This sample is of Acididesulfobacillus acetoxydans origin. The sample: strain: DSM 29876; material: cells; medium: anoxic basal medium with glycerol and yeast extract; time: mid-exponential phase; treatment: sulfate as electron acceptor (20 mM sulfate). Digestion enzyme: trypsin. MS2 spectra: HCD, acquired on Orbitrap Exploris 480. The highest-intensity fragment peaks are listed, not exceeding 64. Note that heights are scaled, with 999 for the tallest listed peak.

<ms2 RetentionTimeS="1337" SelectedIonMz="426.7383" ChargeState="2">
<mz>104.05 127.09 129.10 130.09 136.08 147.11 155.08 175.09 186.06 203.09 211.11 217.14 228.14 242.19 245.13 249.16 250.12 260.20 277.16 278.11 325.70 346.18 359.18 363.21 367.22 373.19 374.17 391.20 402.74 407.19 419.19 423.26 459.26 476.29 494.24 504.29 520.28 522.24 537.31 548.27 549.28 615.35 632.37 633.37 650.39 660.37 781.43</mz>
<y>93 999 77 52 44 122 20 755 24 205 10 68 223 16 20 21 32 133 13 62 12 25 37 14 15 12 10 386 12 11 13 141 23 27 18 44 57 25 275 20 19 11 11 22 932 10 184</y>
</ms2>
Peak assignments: 104.05 [imm M] | 129.10 [y1-H2O] | 130.09 [y1-NH3] | 136.08 [imm Y] | 147.11 [y1] | 175.09 [a2] | 203.09 [b2] | 217.14 [int(ML-CO)] | 228.14 [int(LN)] | 242.19 [y2-H2O] | 245.13 [int(ML)] | 249.16 [int(YL-CO)] | 250.12 [int(NY-CO)] | 260.20 [y2] | 277.16 [int(YL)] | 278.11 [int(NY)] | 325.70 [y5++] | 359.18 [int(MLN)] | 391.20 [int(LNY)] | 423.26 [y3] | 504.29 [int(LNYL)] | 520.28 [y4-NH3] | 522.24 [int(MLNY)] | 537.31 [y4] | 633.37 [y5-NH3] | 650.39 [y5] | 781.43 [y6]
Rank 1: AMLNYLK
Confidence: fairly confident
PTMs: none
Calculated monoisotopic mass: 851.4575 Da
Cleavages seen: 6 of 6
Measured neutral mass: 851.462 Da
Stretches of unproven order: none